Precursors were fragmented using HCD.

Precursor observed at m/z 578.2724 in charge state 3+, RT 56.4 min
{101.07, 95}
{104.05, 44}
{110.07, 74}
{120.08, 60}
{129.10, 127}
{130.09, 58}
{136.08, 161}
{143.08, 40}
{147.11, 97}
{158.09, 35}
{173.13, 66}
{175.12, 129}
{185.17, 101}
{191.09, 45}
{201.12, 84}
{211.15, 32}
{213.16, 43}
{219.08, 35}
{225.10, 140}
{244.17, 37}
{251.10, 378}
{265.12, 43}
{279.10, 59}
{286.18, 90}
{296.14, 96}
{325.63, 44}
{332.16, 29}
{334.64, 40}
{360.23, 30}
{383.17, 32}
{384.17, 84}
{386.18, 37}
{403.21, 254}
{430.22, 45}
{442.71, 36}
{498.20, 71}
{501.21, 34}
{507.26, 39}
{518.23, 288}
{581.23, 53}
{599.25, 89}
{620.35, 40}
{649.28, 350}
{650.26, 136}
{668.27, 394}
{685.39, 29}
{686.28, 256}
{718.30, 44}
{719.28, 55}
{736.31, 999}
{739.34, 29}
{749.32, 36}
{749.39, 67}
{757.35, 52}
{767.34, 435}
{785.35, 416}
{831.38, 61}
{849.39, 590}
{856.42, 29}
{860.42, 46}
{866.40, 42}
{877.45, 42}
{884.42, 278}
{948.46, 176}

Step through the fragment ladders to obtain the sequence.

The neutral mass is 1731.795 Da for the 3+ precursor at m/z 578.2724.

y series read C-terminus first; origin at water plus a proton (19.018):
y1 175.12: +156.10 = R
y3 403.21: +228.09 = tentatively M + P, or N + N, order unknown
y4 518.23: +115.02 = D
y5 649.28: +131.05 = M
y6 736.31: +87.03 = S
y7 849.39: +113.08 = L/I
y8 948.46: +99.07 = V
Last y ion to whole peptide (MH+): 784.34 = residues not identified by this step

b ions: N-terminus first, starting mass one proton (1.007):
b2 225.10: +224.09 = tentatively H + S, order unknown
b3 296.14: +71.04 = A
b4 383.17: +87.03 = S
b5 498.20: +115.03 = D
b6 599.25: +101.05 = T
b7 686.28: +87.03 = S
b8 785.35: +99.07 = V
b9 884.42: +99.07 = V

Result: [gap 224.09]ASDTSVVLSMD[gap 228.09]R, incomplete where a mass is shown. Leu and Ile weigh the same, so both are written L.

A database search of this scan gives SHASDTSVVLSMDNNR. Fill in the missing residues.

- SH: calculated 224.091, observed 224.09
- NN: calculated 228.086, observed 228.09
Peptide mass: 1731.785 Da (calculated).

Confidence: high, 99%
Marked peaks: 104.05 = M immonium, 110.07 = H immonium, 158.09 = y(1)-NH3, 173.13 = internal LS-CO, 175.12 = y(1), 185.17 = internal VL-CO, 191.09 = internal SM-CO, 201.12 = internal LS, 213.16 = internal VL, 219.08 = internal SM, 225.10 = b(2), 286.18 = internal SVV, 296.14 = b(3), 332.16 = internal LSM, 334.64 = b(7)-H2O^2, 383.17 = b(4), 384.17 = b(8)-H2O^2, 386.18 = y(3)-NH3, 403.21 = y(3), 442.71 = b(9)^2, 498.20 = b(5), 501.21 = y(4)-NH3, 518.23 = y(4), 581.23 = b(6)-H2O, 599.25 = b(6), 649.28 = y(5), 668.27 = b(7)-H2O, 686.28 = b(7), 718.30 = y(6)-H2O, 719.28 = y(6)-NH3, 736.31 = y(6), 757.35 = a(8), 767.34 = b(8)-H2O, 785.35 = b(8), 831.38 = y(7)-H2O, 849.39 = y(7), 856.42 = a(9), 866.40 = b(9)-H2O, 884.42 = b(9), 948.46 = y(8)